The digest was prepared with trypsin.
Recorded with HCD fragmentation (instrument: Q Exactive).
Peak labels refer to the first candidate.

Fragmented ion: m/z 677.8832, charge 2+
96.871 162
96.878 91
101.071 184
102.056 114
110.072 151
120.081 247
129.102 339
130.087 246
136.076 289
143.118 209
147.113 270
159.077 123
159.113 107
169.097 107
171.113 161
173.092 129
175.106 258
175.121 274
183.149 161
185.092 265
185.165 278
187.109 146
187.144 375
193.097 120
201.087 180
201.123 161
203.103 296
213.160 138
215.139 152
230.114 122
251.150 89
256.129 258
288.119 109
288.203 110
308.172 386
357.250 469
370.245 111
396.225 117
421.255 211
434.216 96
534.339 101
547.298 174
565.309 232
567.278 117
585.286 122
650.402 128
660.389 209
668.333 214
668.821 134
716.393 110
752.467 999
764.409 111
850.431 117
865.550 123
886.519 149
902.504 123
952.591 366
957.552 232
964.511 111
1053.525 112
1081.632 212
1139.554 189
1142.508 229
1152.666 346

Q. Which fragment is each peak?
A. 101.071 -> immonium Q; 102.056 -> immonium E; 129.102 -> y1-H2O; 130.087 -> y1-NH3; 147.113 -> y1; 175.106 -> a2; 185.092 -> b2-H2O; 203.103 -> b2; 256.129 -> b3-H2O; 288.119 -> internal AES; 357.250 -> y3; 396.225 -> internal LPQG; 585.286 -> b6-H2O; 752.467 -> y7; 865.550 -> y8; 952.591 -> y9; 1081.632 -> y10; 1152.666 -> y11

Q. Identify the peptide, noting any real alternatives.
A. TTAESLPQGLPLK (0.99)

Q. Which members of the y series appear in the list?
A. y1, y3, y7, y8, y9, y10 and y11.